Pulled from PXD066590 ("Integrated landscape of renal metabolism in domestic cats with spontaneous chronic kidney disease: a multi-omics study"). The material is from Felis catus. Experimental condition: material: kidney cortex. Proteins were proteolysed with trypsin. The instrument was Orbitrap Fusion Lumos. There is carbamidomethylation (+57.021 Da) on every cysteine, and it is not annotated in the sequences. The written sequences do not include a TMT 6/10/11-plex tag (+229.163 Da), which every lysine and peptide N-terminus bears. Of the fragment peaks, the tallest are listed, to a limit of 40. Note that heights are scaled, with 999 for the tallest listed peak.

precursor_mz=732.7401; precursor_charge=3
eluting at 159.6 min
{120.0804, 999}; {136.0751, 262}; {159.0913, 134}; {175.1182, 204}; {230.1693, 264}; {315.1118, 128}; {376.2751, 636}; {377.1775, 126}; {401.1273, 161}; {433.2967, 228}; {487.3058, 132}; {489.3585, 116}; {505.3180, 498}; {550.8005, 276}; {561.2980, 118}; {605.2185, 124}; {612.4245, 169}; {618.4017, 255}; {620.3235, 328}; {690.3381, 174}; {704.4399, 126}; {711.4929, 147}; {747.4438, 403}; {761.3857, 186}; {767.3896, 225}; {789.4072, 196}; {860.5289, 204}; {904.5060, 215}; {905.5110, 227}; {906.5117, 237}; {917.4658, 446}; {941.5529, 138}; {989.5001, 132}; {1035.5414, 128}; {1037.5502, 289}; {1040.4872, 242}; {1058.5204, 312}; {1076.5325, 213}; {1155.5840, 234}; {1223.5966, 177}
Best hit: LSDESLDSFLIELEK
Confidence: 99%
Theoretical neutral mass: 2195.1979 Da
Intensity explained: 45%
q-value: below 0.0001
Protein: Family with sequence similarity 91 member A1 (FAM91A1, A0ABI7YF93)
Protein positions: 412-426
Species: Felis catus
Annotated peaks: y1 +K (376.2751), y2 +E (505.3180), y3 +L (618.4017), y4 +E (747.4438), y5 +I (860.5289), y6++ +L (487.3058), b5 (761.3857), b7 +LD (989.5001), b8 +S (1076.5325), b9 +F (1223.5966), b8-H2O (1058.5204), immonium F (120.0804), intact tag (230.1693)